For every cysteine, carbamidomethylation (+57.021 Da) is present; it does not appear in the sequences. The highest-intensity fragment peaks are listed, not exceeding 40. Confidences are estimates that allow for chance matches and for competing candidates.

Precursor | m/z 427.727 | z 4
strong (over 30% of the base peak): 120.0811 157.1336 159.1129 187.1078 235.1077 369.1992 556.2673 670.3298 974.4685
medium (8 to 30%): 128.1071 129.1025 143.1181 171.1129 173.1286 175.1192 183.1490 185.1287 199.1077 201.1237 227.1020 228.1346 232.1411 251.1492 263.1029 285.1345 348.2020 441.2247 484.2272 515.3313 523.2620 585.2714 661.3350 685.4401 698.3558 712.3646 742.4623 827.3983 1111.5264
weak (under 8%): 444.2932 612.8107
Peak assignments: y1 (175.1192), y2 (232.1411), y3 (369.1992), y4 (484.2272), y5 (585.2714), y6 (698.3558), y7 (827.3983), y8 (974.4685), y9 (1111.5264), y9++ (556.2673), y10++ (612.8107), y11++ (661.3350), y11+++ (441.2247), b2 (187.1078), a2 (159.1129), TP-CO internal (171.1129), VT-CO internal (173.1286), TP internal (199.1077), VT internal (201.1237), LH internal (251.1492), HF internal (285.1345), PLH internal (348.2020), immonium F (120.0811)
Best match: VSVTPLHFELTDHGR [firm, 99%]
Modifications: none | Share of listed intensity explained: 60% | Backbone bonds with an ion: 12 of 14 | Taxon: Myxococcus xanthus | Observed mass: 1706.879 Da

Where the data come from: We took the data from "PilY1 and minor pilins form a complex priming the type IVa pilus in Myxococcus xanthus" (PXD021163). organism=Myxococcus xanthus DK 1622. Peptides were produced with trypsin as the protease. Instrument | Q Exactive.